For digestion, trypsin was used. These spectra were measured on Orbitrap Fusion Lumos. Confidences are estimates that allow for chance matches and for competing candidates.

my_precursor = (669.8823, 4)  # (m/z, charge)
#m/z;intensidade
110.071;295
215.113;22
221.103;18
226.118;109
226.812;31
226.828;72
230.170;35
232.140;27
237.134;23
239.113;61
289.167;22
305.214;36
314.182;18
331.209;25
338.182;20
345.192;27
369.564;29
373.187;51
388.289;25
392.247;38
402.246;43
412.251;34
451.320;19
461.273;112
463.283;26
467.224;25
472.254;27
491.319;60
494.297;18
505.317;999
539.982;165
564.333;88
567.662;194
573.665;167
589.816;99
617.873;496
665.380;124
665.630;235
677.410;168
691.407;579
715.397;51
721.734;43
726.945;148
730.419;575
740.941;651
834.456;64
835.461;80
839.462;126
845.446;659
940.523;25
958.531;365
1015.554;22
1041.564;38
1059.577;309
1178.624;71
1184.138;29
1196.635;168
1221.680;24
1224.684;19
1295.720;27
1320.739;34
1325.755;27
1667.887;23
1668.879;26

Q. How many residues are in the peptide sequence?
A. It contains 21 residues.

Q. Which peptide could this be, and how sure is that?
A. (+304.21)-SAGGK(+304.21)PQFVHTLN(+0.98)GSALAVGR (0.99)

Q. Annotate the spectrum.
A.
b5^2: 505.32
y9: 845.45
b9^2: 740.94
b8^2: 691.41
y8: 730.42
b7^2: 617.87
y10: 958.53
y11: 1059.58
imm. H: 110.07
p-NH3^4: 665.63
y12: 1196.64
b11^3: 573.67
b10^3: 539.98
p-H2O^4: 665.38
internal PQ: 226.12
y12-H2O^2: 589.82
y12-H2O: 1178.62
internal HT: 239.11
internal PQF: 373.19
y4: 402.25
y11-H2O: 1041.56
b1: 392.25
tag ion: 305.21
y2: 232.14
internal PQFV: 472.25
y16 isotope: 1668.88
b2: 463.28
internal HTLN(+0.98): 467.22
y3: 331.21
y10-H2O: 940.52
y16: 1667.89
internal VH: 237.13
y2-NH3: 215.11
internal VHT: 338.18
internal HT-H2O: 221.10
y3-NH3: 314.18

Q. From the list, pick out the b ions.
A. b1, b2, b5, b7, b8, b9, b10 and b11.